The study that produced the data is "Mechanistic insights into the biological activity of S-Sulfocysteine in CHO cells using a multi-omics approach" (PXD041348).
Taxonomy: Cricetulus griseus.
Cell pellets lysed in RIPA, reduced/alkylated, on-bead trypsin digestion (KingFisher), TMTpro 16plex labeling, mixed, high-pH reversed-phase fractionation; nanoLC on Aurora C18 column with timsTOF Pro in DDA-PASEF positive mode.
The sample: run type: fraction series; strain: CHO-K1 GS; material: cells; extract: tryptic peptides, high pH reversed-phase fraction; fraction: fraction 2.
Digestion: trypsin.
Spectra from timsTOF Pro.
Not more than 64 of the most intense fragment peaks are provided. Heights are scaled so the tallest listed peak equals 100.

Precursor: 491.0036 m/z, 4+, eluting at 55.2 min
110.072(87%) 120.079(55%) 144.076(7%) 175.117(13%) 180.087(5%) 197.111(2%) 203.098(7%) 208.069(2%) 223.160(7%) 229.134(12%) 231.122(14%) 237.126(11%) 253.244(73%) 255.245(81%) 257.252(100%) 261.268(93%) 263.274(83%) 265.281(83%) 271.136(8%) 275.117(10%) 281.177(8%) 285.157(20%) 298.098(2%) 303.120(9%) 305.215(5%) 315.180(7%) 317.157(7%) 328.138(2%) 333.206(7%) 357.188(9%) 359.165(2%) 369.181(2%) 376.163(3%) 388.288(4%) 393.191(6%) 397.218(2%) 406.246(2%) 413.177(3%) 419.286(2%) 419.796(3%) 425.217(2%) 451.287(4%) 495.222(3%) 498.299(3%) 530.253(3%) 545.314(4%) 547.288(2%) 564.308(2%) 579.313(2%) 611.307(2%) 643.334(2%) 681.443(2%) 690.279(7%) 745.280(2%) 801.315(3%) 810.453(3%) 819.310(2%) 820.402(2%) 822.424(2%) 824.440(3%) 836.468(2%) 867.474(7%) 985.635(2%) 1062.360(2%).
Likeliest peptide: (+304.21)-EK(+304.21)EFEC(+57.02)HSMR, 0.99
PTMs: a TMTpro tag on the N-terminus, a TMTpro tag on K2 and carbamidomethylation on C6
Calculated monoisotopic mass: 1959.9792 Da
Matched intensity: 20%
Bonds covered: 6 of 9
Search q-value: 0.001
Observed mass: 1959.985 Da
Order taken from the database: E1-E3, S8-M9
Fragment annotation: 110.072: immonium H, 120.079: immonium F, 175.117: y1+, 305.215: whole tag, 376.163: y3-NH3+, 393.191: y3+, 498.299: b3++, 530.253: y4+, 690.279: y5+, 801.315: y6-H2O+, 819.310: y6+